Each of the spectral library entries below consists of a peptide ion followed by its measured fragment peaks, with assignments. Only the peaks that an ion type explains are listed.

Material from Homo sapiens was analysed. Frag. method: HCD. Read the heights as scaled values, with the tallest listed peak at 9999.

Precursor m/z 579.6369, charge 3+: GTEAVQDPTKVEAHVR
[110.072:1843] "imm(H)"
[112.088:395] "imm(R-17)"
[131.082:5146] "a2"
[141.066:9999] "b2-18"
[143.119:1999] "internal AV-28"
[158.093:509] "y1-17"
[159.077:5253] "b2"
[171.113:1861] "internal AV"
[173.093:743] "internal EA-28"
[175.120:5419] "y1"
[183.077:726] "internal EA-18"
[185.092:463] "internal DP-28"
[199.108:1106] "internal PT"
[201.087:3684] "internal EA"
[203.102:413] "internal TE-28"
[212.141:418] "internal TK-18"
[213.089:983] "internal DP"
[216.099:510] "internal QD-28"
[228.135:1955] "internal VQ"
[228.170:666] "internal KV"
[230.150:1899] "internal TK"
[231.098:537] "internal TE"
[244.094:3459] "internal QD"
[270.110:4531] "b3-18"
[274.188:1805] "y2"
[288.119:967] "b3"
[299.173:618] "internal AVQ"
[314.135:607] "internal DPT"
[327.204:3254] "internal PTK"
[341.146:2510] "b4-18"
[343.161:1715] "internal VQD"
[359.158:993] "b4"
[411.247:2384] "y3"
[426.275:870] "internal PTKV"
[440.217:1058] "b5-18"
[482.286:6908] "y4"
[518.799:596] "y9(2+)"
[611.330:8930] "y5"
[710.397:8173] "y6"
[838.489:3205] "y7"
[939.539:735] "y8"
[1036.592:6894] "y9"
[1151.631:776] "y10"
Chance of being right: 0.99

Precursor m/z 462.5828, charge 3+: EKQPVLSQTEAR
[158.092:378] "y1-17"
[169.134:1350] "internal PV-28"
[173.128:446] "internal LS-28"
[175.119:1624] "y1"
[185.092:287] "b3-17(2+)"
[197.129:876] "internal PV"
[201.123:615] "internal LS"
[216.098:1271] "internal SQ"
[229.129:419] "y2-17"
[240.134:1917] "b2-18"
[246.156:4283] "y2"
[257.161:427] "internal KQ"
[258.145:887] "b2"
[282.660:329] "b5-18(2+)"
[293.651:922] "y5-18(2+)"
[310.212:354] "internal PVL"
[325.188:424] "internal QPV"
[337.165:527] "y6-18(2+)"
[337.659:569] "y6-17(2+)"
[339.202:322] "b6-18(2+)"
[346.172:268] "y6(2+)"
[368.192:1470] "b3-18"
[375.199:2506] "y3"
[382.720:415] "b7-18(2+)"
[386.203:1535] "b3"
[393.708:343] "y7-18(2+)"
[453.283:588] "internal KQPV"
[456.584:274] "parent-18(3+)"
[458.236:280] "y4-18"
[459.221:290] "y4-17"
[465.246:1346] "b4-18"
[476.246:7786] "y4"
[483.256:544] "b4"
[491.767:304] "y9-18(2+)"
[555.799:259] "y10-18(2+)"
[564.314:4110] "b5-18"
[582.326:1686] "b5"
[586.293:1107] "y5-18"
[587.280:2144] "y5-17"
[604.305:4349] "y5"
[673.325:2212] "y6-18"
[674.316:1247] "y6-17"
[677.398:1307] "b6-18"
[691.336:9999] "y6"
[695.408:707] "b6"
[764.426:353] "b7-18"
[786.409:1191] "y7-18"
[804.421:4824] "y7"
Chance of being right: 0.99

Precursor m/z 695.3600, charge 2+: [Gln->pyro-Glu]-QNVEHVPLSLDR
[110.072:1108] "imm(H)"
[175.119:1467] "y1"
[209.140:332] "internal HV-28"
[237.135:476] "internal HV"
[239.114:122] "internal EH-28"
[267.109:326] "internal EH"
[273.118:105] "y2-17"
[297.155:443] "a3"
[325.151:429] "b3"
[366.178:161] "internal VEH"
[403.233:136] "y3"
[468.766:691] "y8(2+)"
[490.260:182] "y4"
[563.259:1311] "a5"
[591.253:5156] "b5"
[662.329:1197] "a6"
[682.386:384] "y6-18"
[683.376:364] "y6-17"
[686.355:194] "parent-18(2+)"
[690.323:2668] "b6"
[700.399:9999] "y6"
[799.466:1972] "y7"
[900.464:118] "b8"
[936.526:1183] "y8"
[1215.594:215] "b11"
Chance of being right: 0.99

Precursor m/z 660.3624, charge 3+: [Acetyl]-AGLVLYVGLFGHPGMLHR
[110.072:1201] "imm(H)"
[120.081:2167] "imm(F)"
[136.076:2256] "imm(Y)"
[171.076:781] "b2"
[175.119:2156] "y1"
[185.165:841] "internal LV-28"
[213.160:932] "internal LV"
[235.144:696] "internal YV-28"
[249.160:768] "internal LY-28"
[256.166:4868] "a3"
[263.139:377] "internal YV"
[270.181:962] "internal GLV"
[277.155:1488] "internal LY"
[284.161:9999] "b3"
[302.155:309] "internal GML"
[312.179:330] "y2"
[318.180:379] "internal GLF"
[320.160:961] "internal YVG"
[355.235:352] "a4"
[376.223:791] "internal VLY"
[383.229:5600] "b4"
[383.269:321] "internal GLVL"
[433.243:887] "internal LYVG"
[452.732:350] "y8(2+)"
[496.310:1242] "b5"
[526.269:1210] "y9(2+)"
[582.814:309] "y10(2+)"
[611.322:3423] "y11(2+)"
[710.378:9945] "y6"
[742.384:3047] "y13(2+)"
[742.888:3325] "y13(2+) 13C"
[798.928:3894] "y14(2+)"
[847.441:1390] "y7"
[848.456:2264] "y15(2+)"
[904.465:3335] "y8"
[1051.528:2829] "y9"
[1164.615:388] "y10"
[1221.631:2212] "y11"
[1320.710:344] "y12"
Chance of being right: 0.99

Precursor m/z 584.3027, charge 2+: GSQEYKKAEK
[101.072:3520] "imm(Q)"
[117.067:342] "a2"
[127.051:441] "b2-18"
[129.102:9999] "y1-18"
[130.087:1798] "y1-17"
[136.076:282] "imm(Y)"
[145.061:1092] "b2"
[147.113:3413] "y1"
[255.109:510] "b3-18"
[258.108:462] "internal QE"
[258.146:462] "y2-18"
[273.119:400] "b3"
[276.157:1011] "y2"
[292.165:495] "internal YK"
[347.194:1342] "y3"
[402.165:851] "b4"
[457.275:387] "y4-18"
[475.290:1357] "y4"
[502.252:308] "b9-18(2+)"
[503.272:1079] "y8-18(2+)"
[503.764:2253] "y8-17(2+)"
[511.257:355] "b9(2+)"
[512.278:1101] "y8(2+)"
[537.229:306] "a5"
[555.792:891] "y9(2+)"
[565.229:398] "b5"
[575.300:5203] "parent-18(2+)"
[603.383:1808] "y5"
[748.438:431] "y6-18"
[766.445:2985] "y6"
[821.423:432] "b7"
[877.474:1152] "y7-18"
[892.458:1142] "b8"
[895.489:2661] "y7"
[1021.506:1963] "b9"
[1023.558:347] "y8"
Chance of being right: 0.99

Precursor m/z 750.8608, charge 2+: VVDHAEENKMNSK
[110.072:4351] "imm(H)"
[129.103:2632] "y1-18"
[147.113:973] "y1"
[171.149:3153] "a2"
[199.145:1910] "b2"
[225.098:848] "internal DH-28"
[234.145:2704] "y2"
[253.092:1723] "internal DH"
[314.172:503] "b3"
[324.129:520] "internal DHA"
[331.162:593] "y3-17"
[348.189:2792] "y3"
[423.237:2906] "a4"
[451.230:4201] "b4"
[479.228:2853] "y4"
[494.275:665] "a5"
[522.269:4954] "b5"
[585.272:926] "y10-18(2+)"
[594.279:9999] "y10(2+)"
[634.283:2092] "b11(2+)"
[642.780:863] "y11-18(2+)"
[643.282:2034] "y11-17(2+)"
[651.311:1890] "b6"
[651.791:9073] "y11(2+)"
[701.324:4223] "y12(2+)"
[721.365:1860] "y6"
[741.854:5310] "parent-18(2+)"
[742.353:9085] "parent-17(2+)"
[780.357:1813] "b7"
[850.405:2194] "y7"
[894.401:810] "b8"
[962.421:845] "y8-17"
[979.455:6188] "y8"
[1022.486:990] "b9"
[1033.467:1948] "y9-17"
[1050.493:7787] "y9"
[1135.515:933] "b10-18"
[1187.535:647] "y10"
[1267.565:1139] "b11"
[1302.560:3955] "y11"
Chance of being right: 0.99